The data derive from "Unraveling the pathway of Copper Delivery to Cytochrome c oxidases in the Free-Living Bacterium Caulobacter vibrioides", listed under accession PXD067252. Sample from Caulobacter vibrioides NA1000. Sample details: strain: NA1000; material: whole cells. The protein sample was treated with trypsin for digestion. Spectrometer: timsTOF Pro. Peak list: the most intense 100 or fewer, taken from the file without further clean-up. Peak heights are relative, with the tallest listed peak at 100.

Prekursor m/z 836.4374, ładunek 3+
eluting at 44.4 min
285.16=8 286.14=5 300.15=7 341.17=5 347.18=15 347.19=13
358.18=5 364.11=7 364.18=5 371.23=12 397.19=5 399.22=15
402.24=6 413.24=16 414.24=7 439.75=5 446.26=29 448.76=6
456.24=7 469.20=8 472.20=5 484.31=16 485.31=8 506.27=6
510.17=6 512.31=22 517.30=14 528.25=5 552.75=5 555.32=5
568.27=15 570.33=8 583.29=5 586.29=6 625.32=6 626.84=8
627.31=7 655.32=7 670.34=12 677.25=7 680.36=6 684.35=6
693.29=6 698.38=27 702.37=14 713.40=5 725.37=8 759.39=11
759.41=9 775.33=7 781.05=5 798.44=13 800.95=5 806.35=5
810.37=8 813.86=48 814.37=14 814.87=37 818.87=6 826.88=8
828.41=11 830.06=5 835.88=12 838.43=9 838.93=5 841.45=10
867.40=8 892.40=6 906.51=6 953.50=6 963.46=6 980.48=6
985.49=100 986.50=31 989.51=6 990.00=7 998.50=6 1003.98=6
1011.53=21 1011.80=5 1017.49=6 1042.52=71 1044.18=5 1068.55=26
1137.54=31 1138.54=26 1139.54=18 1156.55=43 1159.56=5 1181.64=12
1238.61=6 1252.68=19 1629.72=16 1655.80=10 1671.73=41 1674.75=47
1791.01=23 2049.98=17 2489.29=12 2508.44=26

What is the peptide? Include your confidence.
VGELIGEVVN(deam)GLAVNGPEGNAAVEAK
Estimated confidence: very high, 98%
Next best: none found

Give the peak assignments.
* 285.16 = int(AVN)
* 286.14 = b3
* 347.19 = y3
* 371.23 = a4
* 399.22 = b4
* 413.24 = int(GELI)
* 414.24 = int(GELI) isotope
* 446.26 = y4
* 469.20 = int(PEGNA)
* 484.31 = a5
* 485.31 = a5 isotope
* 512.31 = b5
* 517.30 = y5
* 570.33 = y6-H2O
* 655.32 = y14-NH3++
* 680.36 = b7-H2O
* 698.38 = b7
* 702.37 = y7
* 759.39 = y8
* 985.49 = y10
* 986.50 = y10 isotope
* 989.51 = y21-H2O++
* 990.00 = y21-H2O++ isotope
* 998.50 = y21++
* 1011.53 = b10
* 1042.52 = y11
* 1068.55 = b11
* 1156.55 = y12
* 1181.64 = b12
* 1238.61 = y13-NH3
* 1252.68 = b13

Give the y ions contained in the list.
y3, y4, y5, y7, y8, y10, y11, y12 and y21.